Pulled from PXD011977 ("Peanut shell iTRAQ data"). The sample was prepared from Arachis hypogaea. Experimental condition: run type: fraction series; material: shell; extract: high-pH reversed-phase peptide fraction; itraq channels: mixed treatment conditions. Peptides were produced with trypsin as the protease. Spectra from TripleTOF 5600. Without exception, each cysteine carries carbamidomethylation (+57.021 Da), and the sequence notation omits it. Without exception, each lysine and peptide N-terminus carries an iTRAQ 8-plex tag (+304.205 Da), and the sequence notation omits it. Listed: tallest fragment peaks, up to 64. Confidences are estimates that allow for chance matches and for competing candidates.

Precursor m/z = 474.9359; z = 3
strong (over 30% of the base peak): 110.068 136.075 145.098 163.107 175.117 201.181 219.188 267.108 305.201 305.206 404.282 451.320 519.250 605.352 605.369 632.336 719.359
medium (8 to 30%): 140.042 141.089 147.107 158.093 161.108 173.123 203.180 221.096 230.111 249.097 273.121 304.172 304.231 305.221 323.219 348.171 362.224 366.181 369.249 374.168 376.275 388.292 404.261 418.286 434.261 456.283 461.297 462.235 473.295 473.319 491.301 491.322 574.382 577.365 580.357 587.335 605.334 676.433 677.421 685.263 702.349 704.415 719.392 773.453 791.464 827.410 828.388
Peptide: VSNVSLGATDR (0.99)
Mods: only the fixed ones; Elemental formula: C52[13C]7H103N18[15N]O21; Calculated monoisotopic mass: 1421.7781 Da; Precursor mass error: +5.4 ppm; Cleavages seen: 8 of 10; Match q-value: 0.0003; Species: Arachis hypogaea; Stretches of unproven order: A8-D10
Identified fragments:
m/z 158.093: y1-NH3
m/z 175.117: y1
m/z 273.121: y2-NH3
m/z 374.168: y3-NH3
m/z 404.282: b1
m/z 462.235: y4
m/z 473.295: b2-H2O
m/z 491.322: b2
m/z 519.250: y5
m/z 577.365: a3
m/z 587.335: b3-H2O
m/z 605.352: b3
m/z 632.336: y6
m/z 702.349: y7-NH3
m/z 704.415: b4
m/z 719.359: y7
m/z 773.453: b5-H2O
m/z 791.464: b5